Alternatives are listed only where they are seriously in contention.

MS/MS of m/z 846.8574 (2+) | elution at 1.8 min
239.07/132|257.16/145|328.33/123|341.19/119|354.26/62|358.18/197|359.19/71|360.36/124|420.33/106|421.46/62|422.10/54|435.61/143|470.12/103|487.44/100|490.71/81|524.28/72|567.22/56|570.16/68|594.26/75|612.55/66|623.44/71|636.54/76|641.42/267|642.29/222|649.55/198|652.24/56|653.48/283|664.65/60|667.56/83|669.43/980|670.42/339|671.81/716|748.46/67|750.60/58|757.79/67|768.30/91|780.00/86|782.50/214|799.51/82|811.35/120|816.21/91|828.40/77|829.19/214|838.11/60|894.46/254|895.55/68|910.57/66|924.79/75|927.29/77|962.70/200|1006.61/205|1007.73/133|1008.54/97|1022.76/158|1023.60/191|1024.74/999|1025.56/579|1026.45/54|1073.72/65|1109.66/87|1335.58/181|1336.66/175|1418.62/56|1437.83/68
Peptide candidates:
  DTEEGHPQQPSETHT	very high, 99%
Formula: C68H101N21O30
Precursor mass error: -1.2 ppm
Bond coverage: 6 of 14
Protein's organism: Mus musculus
Neutral mass: 1691.700 Da
Assigned peaks: 257.16 is y2 | 358.18 is y3 | 487.44 is y4 | 799.51 is y7 | 1024.74 is y9 | 669.43 is b6 | 894.46 is b8 | 1022.76 is b9 | 1335.58 is b12 | 239.07 is y2-H2O | 653.48 is y6-H2O | 782.50 is y7-NH3 | 910.57 is y8-NH3 | 1006.61 is y9-H2O | 328.33 is b3-H2O | 748.46 is b7-H2O | 1418.62 is b13-H2O | 641.42 is a6 | 838.11 is precursor-H2O²⁺ | 670.42 is b6 iso1 | 895.55 is b8 iso1 | 1007.73 is y9-H2O iso1 | 1025.56 is y9 iso1 | 1336.66 is b12 iso1

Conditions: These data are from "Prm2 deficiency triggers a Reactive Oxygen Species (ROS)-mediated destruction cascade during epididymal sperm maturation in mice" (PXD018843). Taxonomy: Mus musculus. Digested with trypsin. Instrument and fragmentation method: LTQ Orbitrap Elite, CID. MS2 resolution: low (0.5 m/z tolerance).